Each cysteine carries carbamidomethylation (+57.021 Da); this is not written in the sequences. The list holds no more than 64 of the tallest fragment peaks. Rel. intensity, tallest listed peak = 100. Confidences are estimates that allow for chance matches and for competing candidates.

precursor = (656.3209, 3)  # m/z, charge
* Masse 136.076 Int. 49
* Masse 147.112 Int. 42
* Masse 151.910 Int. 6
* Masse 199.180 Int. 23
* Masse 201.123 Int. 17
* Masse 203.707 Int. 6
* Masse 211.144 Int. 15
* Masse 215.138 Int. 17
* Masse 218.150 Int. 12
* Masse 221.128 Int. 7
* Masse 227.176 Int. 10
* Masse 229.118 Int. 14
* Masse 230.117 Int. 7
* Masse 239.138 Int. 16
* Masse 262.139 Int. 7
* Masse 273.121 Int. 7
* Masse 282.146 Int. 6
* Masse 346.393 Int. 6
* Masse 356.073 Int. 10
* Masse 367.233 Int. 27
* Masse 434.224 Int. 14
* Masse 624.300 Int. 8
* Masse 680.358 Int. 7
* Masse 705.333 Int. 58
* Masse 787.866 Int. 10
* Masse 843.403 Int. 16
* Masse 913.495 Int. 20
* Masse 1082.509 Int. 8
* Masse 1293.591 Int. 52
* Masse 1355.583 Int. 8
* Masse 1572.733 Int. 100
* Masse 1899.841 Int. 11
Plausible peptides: {"[Gln->pyro-Glu]-QGLIYYNSDRDEQALAK": "90%"}
Mods: cyclisation to pyroglutamate on the N-terminus | Molecular formula: C86H131N23O30 | Calculated monoisotopic mass: 1965.9432 Da | Error: -1.2 ppm | Explained intensity: 54% | Bond coverage: 5 of 16 | From protein: Tetratricopeptide repeat-containing protein (SAMN05444388_10615, A0A1M5PRA7) | Protein positions: 654-670 | Taxon: Flavobacterium johnsoniae | Order not shown by the fragments: Q1-L3, Y6-L15
Fragment ions:
y13: 1572.733
y12++: 705.333
Imm-Y: 136.076
y1: 147.112
int(LI-CO): 199.180
y2-NH3: 201.123
y14++: 843.403
y2: 218.150
int(LI): 227.176
b3: 282.146

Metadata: The biological material was derived from Flavobacterium johnsoniae. The protease here was trypsin. For these measurements the instrument was Q Exactive Plus. Fragments with a clear isotope pattern were recalculated as singly charged ions.